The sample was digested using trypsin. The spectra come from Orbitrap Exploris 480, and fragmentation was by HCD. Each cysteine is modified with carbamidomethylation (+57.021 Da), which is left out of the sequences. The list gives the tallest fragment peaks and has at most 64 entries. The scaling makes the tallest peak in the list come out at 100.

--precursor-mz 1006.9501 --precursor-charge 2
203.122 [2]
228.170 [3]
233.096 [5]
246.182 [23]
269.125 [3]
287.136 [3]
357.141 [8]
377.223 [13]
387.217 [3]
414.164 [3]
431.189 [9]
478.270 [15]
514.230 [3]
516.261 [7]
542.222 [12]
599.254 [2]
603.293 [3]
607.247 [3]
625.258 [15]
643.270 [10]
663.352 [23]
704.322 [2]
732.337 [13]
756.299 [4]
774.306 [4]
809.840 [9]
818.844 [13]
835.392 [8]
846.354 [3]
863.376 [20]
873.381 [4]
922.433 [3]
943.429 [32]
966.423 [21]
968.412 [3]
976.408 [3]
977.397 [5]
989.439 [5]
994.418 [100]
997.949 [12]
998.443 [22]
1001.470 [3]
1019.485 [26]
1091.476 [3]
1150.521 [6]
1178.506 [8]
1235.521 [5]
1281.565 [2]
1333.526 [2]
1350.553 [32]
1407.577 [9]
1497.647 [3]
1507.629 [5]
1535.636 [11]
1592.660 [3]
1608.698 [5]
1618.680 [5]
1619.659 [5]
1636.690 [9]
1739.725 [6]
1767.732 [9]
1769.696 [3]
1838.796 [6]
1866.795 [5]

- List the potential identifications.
  RVMESEMMPSGDGQTMVK [0.99]

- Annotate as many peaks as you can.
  [(994.418, "b8"), (1350.553, "b12"), (1019.485, "y10"), (246.182, "y2"), (663.352, "y6"), (998.443, "precursor-NH3(2+)"), (966.423, "a8"), (863.376, "b7"), (478.270, "y4"), (818.844, "b15(2+)"), (377.223, "y3"), (732.337, "b6"), (997.949, "precursor-H2O(2+)"), (542.222, "internal PSGDGQ"), (1535.636, "b14"), (1636.690, "b15"), (1767.732, "b16"), (1407.577, "b13"), (809.840, "b15-H2O(2+)"), (1178.506, "b10"), (835.392, "y8"), (357.141, "internal PSGD"), (516.261, "b4"), (1150.521, "y11"), (1739.725, "y16-H2O"), (1838.796, "y17-H2O"), (1866.795, "b17"), (233.096, "internal TM"), (1235.521, "b11"), (1618.680, "b15-H2O"), (1507.629, "a14"), (1619.659, "b15-NH3"), (977.397, "b8-NH3"), (287.136, "internal GQT"), (1091.476, "b9"), (846.354, "b7-NH3"), (1001.470, "y10-H2O"), (922.433, "y9"), (603.293, "b5"), (228.170, "y2-H2O"), (976.408, "b8-H2O"), (387.217, "b3"), (269.125, "internal GQT-H2O"), (414.164, "internal PSGDG"), (1497.647, "y14"), (1281.565, "y12"), (1333.526, "b12-NH3")]

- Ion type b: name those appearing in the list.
  b3, b4, b5, b6, b7, b8, b9, b10, b11, b12, b13, b14, b15, b16 and b17.

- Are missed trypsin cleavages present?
  1 found, after R1.